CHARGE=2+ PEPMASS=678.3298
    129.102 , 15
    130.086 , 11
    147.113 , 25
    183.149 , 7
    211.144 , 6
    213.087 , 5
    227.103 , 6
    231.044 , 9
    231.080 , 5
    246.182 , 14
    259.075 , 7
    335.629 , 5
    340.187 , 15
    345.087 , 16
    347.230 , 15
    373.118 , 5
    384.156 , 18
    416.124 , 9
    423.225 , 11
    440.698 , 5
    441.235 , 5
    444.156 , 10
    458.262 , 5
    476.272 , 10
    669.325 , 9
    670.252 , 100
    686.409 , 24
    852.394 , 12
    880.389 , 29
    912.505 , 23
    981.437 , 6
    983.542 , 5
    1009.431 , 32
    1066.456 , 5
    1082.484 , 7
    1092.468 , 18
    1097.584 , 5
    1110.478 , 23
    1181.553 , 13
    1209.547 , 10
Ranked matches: unidentified
Measured neutral mass: 1354.645 Da

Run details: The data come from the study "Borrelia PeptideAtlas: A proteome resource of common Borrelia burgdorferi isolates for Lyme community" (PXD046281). Organism of origin: Borreliella burgdorferi. Experimental condition: run type: fraction series; strain: B31-5A4; extract: total proteome, high pH reversed-phase fractionation; fraction: fraction 6.